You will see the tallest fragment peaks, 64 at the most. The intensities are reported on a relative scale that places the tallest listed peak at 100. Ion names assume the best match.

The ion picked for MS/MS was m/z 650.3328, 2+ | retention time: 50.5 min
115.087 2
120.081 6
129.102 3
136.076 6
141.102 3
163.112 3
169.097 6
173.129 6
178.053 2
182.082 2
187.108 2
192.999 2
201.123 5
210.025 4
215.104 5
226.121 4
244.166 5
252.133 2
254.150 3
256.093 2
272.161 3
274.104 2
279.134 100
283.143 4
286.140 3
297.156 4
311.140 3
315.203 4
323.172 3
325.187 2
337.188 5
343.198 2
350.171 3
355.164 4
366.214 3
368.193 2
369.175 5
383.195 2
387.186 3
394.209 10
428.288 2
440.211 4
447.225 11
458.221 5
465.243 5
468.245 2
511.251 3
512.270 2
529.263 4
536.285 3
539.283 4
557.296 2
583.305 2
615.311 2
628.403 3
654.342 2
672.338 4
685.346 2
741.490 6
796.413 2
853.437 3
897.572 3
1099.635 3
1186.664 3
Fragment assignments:
182.08  y1+ +Y
279.13  y2+ +P
350.17  y3+ +A
447.23  y4+ +P
615.31  y6+ +PA
672.34  y7+ +G
215.10  b2+ +VD
286.14  b3+ +A
557.30  b6+ +SLA
685.35  b8+ +AG
853.44  b10+ +PA
355.16  b4-H2O+
468.25  b5-H2O+
539.28  b6-H2O+
187.11  a2+
141.10  internal-PA-CO
169.10  internal-PA
173.13  internal-SL-CO
201.12  internal-SL
226.12  internal-AGP
254.15  internal-ASL-H2O
256.09  internal-DAS-H2O
272.16  internal-ASL
274.10  internal-DAS
297.16  internal-AAGP
323.17  internal-GPAP
337.19  internal-PAPA
343.20  internal-ASLA
387.19  internal-DASL
136.08  imm(Y)
Possible peptides: {"VDASLAAGPAPAPY": "confident"}
Chemical formula: C59H90N14O19
Mass error: +0.3 ppm
Bond coverage: 9 of 13
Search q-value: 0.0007
Measured neutral mass: 1298.651 Da
Peptide ends: one end was not made by the enzyme

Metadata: Protease: trypsin. Instrument used: Q Exactive. Fragmentation used: HCD.